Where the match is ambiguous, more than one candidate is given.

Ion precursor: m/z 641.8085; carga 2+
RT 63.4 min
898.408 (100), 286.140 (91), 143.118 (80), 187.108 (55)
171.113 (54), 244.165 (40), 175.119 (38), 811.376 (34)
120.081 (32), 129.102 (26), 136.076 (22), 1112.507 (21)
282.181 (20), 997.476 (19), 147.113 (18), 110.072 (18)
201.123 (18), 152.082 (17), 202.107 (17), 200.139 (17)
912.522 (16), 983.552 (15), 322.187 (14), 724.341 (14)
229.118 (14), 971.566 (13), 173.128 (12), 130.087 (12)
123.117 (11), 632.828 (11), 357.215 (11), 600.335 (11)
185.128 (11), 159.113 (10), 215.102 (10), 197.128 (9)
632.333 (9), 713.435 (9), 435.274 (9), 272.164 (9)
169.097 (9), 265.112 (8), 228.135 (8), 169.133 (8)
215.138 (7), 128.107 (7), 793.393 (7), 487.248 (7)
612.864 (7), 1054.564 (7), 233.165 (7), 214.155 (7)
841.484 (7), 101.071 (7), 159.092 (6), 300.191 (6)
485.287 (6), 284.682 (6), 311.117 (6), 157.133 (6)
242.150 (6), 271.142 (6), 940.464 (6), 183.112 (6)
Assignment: GLDVSSC[Carbamidomethyl]EIFR [99%]
PTMs: carbamidomethylation on C7 | Molecular formula: C54H87N15O19S | Calculated monoisotopic mass: 1281.6023 Da | Explained intensity: 48% | Species: Mus musculus | Neutral mass: 1281.602 Da
Annotated peaks: 120.081 = F immonium; 143.118 = a2; 171.113 = b2; 175.119 = y1; 201.123 = internal LD-CO; 215.102 = internal DV; 229.118 = internal LD; 286.140 = b3; 322.187 = y2; 435.274 = y3; 724.341 = y5; 811.376 = y6; 898.408 = y7; 997.476 = y8; 1112.507 = y9
Looks chimeric with: VSIAAQLLQDPK/2 at m/z 641.87, with 147.113 = y1; 187.108 = b2; 244.165 = y2; 300.191 = b3; 487.248 = y4; 600.335 = y5; 983.552 = y9

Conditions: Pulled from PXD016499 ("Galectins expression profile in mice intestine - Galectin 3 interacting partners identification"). The material is from Mus musculus. Recorded for this sample: strain: C57BL/6; material: jejunum enterocytes. The sample was digested using trypsin. Fragmentation mode: HCD.